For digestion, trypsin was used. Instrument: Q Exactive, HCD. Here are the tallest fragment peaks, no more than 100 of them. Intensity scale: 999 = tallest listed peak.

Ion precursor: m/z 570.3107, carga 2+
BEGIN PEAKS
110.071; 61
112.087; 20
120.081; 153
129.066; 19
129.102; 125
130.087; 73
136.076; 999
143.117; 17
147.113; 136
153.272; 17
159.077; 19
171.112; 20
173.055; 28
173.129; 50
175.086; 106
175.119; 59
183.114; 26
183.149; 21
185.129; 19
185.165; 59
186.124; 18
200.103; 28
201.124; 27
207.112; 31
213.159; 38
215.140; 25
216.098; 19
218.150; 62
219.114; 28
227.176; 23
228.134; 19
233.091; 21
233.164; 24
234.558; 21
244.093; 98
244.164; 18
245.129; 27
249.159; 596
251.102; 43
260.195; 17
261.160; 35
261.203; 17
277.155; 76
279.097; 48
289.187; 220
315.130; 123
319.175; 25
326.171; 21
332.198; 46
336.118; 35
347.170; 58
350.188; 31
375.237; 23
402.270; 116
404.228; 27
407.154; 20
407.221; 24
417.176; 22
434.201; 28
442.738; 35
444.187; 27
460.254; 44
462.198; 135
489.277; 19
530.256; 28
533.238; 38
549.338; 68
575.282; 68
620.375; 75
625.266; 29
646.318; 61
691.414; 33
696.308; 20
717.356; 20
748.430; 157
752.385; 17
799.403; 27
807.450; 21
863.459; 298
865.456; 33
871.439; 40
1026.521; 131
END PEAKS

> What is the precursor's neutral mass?
1138.607 Da, the result of (m/z minus 1.00728) times 2.

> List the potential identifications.
IYDGAAFIAAK
Match confidence: 99%

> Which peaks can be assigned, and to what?
120.081 = immonium F | 129.066 = int. GA | 129.102 = y1-H2O | 130.087 = y1-NH3 | 136.076 = immonium Y | 147.113 = y1 | 173.055 = int. DG | 185.129 = int. IA | 200.103 = int. GAA | 201.124 = y2-NH3 | 218.150 = y2 | 219.114 = int. AF | 233.164 = int. FI-CO | 244.093 = int. DGA | 249.159 = a2 | 251.102 = int. YD-CO | 261.160 = int. FI | 277.155 = b2 | 279.097 = int. YD | 289.187 = y3 | 315.130 = int. DGAA | 332.198 = int. AFI | 336.118 = int. YDG | 347.170 = int. GAAF | 402.270 = y4 | 407.154 = int. YDGA | 549.338 = y5 | 620.375 = y6 | 691.414 = y7 | 748.430 = y8 | 863.459 = y9 | 1026.521 = y10